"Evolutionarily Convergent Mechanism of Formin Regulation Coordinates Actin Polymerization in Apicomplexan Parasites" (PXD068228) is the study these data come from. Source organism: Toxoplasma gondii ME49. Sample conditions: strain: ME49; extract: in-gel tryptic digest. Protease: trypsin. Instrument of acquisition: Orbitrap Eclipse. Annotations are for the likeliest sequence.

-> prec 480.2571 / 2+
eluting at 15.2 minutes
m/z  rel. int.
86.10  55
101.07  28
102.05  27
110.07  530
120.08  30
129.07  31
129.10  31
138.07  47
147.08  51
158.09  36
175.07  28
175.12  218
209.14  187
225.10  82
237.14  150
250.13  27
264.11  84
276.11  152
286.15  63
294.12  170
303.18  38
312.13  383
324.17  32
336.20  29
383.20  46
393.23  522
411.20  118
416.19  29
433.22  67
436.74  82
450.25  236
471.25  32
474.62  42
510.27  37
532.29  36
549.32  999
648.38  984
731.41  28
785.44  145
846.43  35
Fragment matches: 175.12 = y1 +R | 303.18 = y2 +Q | 450.25 = y3 +F | 549.32 = y4 +V | 648.38 = y5 +V | 785.44 = y6 +H | 393.23 = y6²⁺ | 436.74 = y7²⁺ +S | 175.07 = b2 +SS | 312.13 = b3 +H | 411.20 = b4 +V | 510.27 = b5 +V | 158.09 = y1-NH3 | 286.15 = y2-NH3 | 433.22 = y3-NH3 | 532.29 = y4-NH3 | 294.12 = b3-H2O | 147.08 = a2 | 383.20 = a4 | 471.25 = precursor-H2O²⁺ | 209.14 = int(HV-CO) | 225.10 = int(SH) | 237.14 = int(HV) | 324.17 = int(SHV) | 336.20 = int(HVV) | 101.07 = immonium Q | 110.07 = immonium H | 120.08 = immonium F
Peptide matches:
1) SSHVVFQR: firm
PTMs: none; Molecular formula: C42H66N14O12; Precursor error: +1.2 ppm; Matched intensity: 90%; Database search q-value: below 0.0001; From protein: Uncharacterized protein (TGME49_239400, A0A125YXW8); Position in protein: 242-249; Taxon: Toxoplasma gondii; Measured neutral mass: 958.500 Da; Residues whose order the peaks leave open: none